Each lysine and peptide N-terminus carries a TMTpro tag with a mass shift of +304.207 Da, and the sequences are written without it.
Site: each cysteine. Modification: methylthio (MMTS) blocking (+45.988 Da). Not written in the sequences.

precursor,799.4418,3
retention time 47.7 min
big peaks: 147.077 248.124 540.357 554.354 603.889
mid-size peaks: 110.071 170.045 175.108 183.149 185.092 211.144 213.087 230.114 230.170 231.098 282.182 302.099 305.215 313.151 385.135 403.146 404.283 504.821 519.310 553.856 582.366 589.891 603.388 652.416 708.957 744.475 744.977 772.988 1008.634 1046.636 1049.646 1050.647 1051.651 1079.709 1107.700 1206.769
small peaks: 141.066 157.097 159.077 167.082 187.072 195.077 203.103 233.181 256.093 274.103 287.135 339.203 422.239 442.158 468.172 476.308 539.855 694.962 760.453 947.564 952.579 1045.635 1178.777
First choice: VDKGVVPLAGTDGETTTQ
Estimated confidence: 0.99
Calculated monoisotopic mass: 2395.3092 Da
Share of listed intensity explained: 73%
Bonds covered: 12 of 17
Protein match: Fructose-bisphosphate aldolase C (ALDOC, P09972)
Residues: 109-126
Organism: Homo sapiens
Precursor neutral mass: 2395.304 Da
Specificity: one end was not made by the enzyme
Order not fixed by the main ion series: T11-T16
Labelled peaks: 141.066 internal GT-H2O | 147.077 y(1) | 157.097 internal GV | 159.077 internal GT | 175.108 internal TT-CO | 183.149 internal PL-CO | 185.092 internal TT-H2O | 187.072 internal GE | 203.103 internal TT | 211.144 internal PL | 230.114 y(2)-H2O | 231.098 y(2)-NH3 | 248.124 y(2) | 256.093 internal GTD-H2O | 274.103 internal GTD | 282.182 internal PLA | 302.099 internal DGE | 305.215 intact tag | 339.203 internal PLAG | 403.146 internal TDGE | 404.283 b(1) | 476.308 b(3)++ | 504.821 b(4)++ | 519.310 b(2) | 554.354 b(5)++ | 603.889 b(6)++ | 652.416 b(7)++ | 708.957 b(8)++ | 744.475 b(9)++ | 744.977 b(9)++ iso1 | 772.988 b(10)++ | 1008.634 b(4) | 1079.709 a(5) | 1107.700 b(5) | 1178.777 a(6) | 1206.769 b(6)

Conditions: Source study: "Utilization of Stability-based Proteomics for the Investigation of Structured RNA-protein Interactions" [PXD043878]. Organism: Homo sapiens. Recorded for this sample: strain: LNCaP; material: nuclear lysate. The protein sample was treated with trypsin for digestion. Acquisition details: instrument Orbitrap Exploris 480, fragmentation HCD.